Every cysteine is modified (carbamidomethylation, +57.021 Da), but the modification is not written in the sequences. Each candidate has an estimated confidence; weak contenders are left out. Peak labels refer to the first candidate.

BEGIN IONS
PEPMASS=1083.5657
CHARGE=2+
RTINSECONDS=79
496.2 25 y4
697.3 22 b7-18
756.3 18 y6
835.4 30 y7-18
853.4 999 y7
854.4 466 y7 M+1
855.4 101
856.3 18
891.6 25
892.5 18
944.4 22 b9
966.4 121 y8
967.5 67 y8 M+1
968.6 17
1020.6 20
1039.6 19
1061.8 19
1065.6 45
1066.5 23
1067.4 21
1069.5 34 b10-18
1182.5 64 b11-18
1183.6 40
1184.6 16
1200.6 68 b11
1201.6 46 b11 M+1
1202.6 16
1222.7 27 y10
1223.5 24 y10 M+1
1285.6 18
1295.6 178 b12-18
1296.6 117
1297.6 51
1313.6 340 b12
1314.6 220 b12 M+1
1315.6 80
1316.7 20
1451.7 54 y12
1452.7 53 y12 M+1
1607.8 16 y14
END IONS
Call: SLTEQGVTQE(+14.02)IIPPYYSVK [40%]

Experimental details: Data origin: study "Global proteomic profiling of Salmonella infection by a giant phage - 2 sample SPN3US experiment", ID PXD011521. Protease used: trypsin. Acquisition was done on LTQ Orbitrap Velos. Expect fragment mass errors of up to 0.5 m/z.